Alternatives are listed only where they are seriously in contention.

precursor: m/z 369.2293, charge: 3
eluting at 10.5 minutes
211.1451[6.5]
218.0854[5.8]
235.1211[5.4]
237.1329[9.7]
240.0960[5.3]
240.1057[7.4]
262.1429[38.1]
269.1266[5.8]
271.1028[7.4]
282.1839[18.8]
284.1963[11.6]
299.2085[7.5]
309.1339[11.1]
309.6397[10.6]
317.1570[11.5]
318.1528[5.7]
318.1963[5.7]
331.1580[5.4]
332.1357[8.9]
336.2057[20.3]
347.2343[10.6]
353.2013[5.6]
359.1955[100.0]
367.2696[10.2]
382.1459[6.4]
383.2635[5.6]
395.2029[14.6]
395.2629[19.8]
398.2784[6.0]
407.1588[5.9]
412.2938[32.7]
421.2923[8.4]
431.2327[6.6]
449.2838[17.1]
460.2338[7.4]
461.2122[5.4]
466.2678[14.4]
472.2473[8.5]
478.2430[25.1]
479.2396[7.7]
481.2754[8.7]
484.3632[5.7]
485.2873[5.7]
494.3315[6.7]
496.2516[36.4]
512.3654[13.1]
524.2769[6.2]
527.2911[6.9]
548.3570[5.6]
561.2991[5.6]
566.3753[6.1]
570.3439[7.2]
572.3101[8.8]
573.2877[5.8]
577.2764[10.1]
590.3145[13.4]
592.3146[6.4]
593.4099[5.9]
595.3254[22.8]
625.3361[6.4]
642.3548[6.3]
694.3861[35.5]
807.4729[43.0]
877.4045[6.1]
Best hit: KAVLVVHPDK - 99%
Mods: none
Calculated mass: 1104.6655 Da
Error: +0.5 ppm
Backbone bonds with an ion: 6 of 9
Organism: Homo sapiens
Neutral mass: 1104.666 Da
Order taken from the database: K1-V3, D9-K10
Peak assignments:
211.1451[6.5] (n/a)
218.0854[5.8] (n/a)
235.1211[5.4] (HP internal)
237.1329[9.7] (n/a)
240.0960[5.3] (n/a)
240.1057[7.4] (n/a)
262.1429[38.1] (y2)
269.1266[5.8] (n/a)
271.1028[7.4] (n/a)
282.1839[18.8] (b3-NH3)
284.1963[11.6] (AVL internal)
299.2085[7.5] (b3)
309.1339[11.1] (n/a)
309.6397[10.6] (n/a)
317.1570[11.5] (n/a)
318.1528[5.7] (n/a)
318.1963[5.7] (n/a)
331.1580[5.4] (n/a)
332.1357[8.9] (n/a)
336.2057[20.3] (VVH internal)
347.2343[10.6] (n/a)
353.2013[5.6] (n/a)
359.1955[100.0] (y3)
367.2696[10.2] (n/a)
382.1459[6.4] (n/a)
383.2635[5.6] (AVLV internal)
395.2029[14.6] (n/a)
395.2629[19.8] (b4-NH3)
398.2784[6.0] (n/a)
407.1588[5.9] (n/a)
412.2938[32.7] (b4)
421.2923[8.4] (n/a)
431.2327[6.6] (n/a)
449.2838[17.1] (n/a)
460.2338[7.4] (n/a)
461.2122[5.4] (n/a)
466.2678[14.4] (n/a)
472.2473[8.5] (n/a)
478.2430[25.1] (y4-H2O)
479.2396[7.7] (n/a)
481.2754[8.7] (n/a)
484.3632[5.7] (n/a)
485.2873[5.7] (n/a)
494.3315[6.7] (b5-NH3)
496.2516[36.4] (y4)
512.3654[13.1] (n/a)
524.2769[6.2] (n/a)
527.2911[6.9] (n/a)
548.3570[5.6] (n/a)
561.2991[5.6] (n/a)
566.3753[6.1] (n/a)
570.3439[7.2] (n/a)
572.3101[8.8] (n/a)
573.2877[5.8] (n/a)
577.2764[10.1] (n/a)
590.3145[13.4] (n/a)
592.3146[6.4] (n/a)
593.4099[5.9] (b6-NH3)
595.3254[22.8] (y5)
625.3361[6.4] (n/a)
642.3548[6.3] (n/a)
694.3861[35.5] (y6)
807.4729[43.0] (y7)
877.4045[6.1] (n/a)

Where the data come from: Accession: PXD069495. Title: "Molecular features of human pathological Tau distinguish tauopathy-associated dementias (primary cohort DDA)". The sample originates from Homo sapiens. The peptides result from digestion with trypsin. Analysis was carried out on timsTOF Pro.